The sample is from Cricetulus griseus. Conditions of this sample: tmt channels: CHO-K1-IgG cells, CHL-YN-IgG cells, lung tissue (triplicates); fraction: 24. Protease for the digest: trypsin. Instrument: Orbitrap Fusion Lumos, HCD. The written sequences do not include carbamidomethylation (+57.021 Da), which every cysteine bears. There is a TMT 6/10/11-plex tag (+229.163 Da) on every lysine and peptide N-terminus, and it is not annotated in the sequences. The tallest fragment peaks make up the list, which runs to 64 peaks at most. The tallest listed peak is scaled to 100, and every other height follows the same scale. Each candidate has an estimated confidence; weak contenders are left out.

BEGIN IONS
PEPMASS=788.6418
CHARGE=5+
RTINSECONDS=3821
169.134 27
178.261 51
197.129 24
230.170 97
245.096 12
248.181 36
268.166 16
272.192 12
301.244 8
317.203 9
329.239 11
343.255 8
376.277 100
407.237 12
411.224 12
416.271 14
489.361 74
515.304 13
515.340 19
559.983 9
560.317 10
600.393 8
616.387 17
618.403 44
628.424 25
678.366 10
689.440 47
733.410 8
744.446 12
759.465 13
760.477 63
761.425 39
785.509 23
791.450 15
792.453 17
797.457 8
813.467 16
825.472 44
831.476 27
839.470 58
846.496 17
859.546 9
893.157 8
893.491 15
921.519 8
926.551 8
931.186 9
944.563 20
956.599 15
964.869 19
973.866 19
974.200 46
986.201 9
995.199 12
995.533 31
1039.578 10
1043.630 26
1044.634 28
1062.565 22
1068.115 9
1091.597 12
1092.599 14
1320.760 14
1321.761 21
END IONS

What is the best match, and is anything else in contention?
SVVLMSHLGRPDGVPM(ox)PDKYSLEPVAAELK, near certain, 99%

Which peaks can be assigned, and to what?
- cleaved tag, 230.170
- int. PVA, 268.166
- b1, 317.203
- y1, 376.277
- b2, 416.271
- y2, 489.361
- b3, 515.340
- b14^3, 559.983
- b14^3+i, 560.317
- y3-18, 600.393
- y3, 618.403
- b4, 628.424
- y4, 689.440
- int. PDKY, 733.410
- b5, 759.465
- y5, 760.477
- b12^2, 761.425
- b14^2, 839.470
- b6, 846.496
- y6, 859.546
- y7, 956.599
- b23^3, 995.199
- b23^3+i, 995.533
Looks chimeric with: VADYIPQLAK, 2+, precursor 788.48. Ions: b3 515.304, b4 678.366, y5 785.509, b5 791.450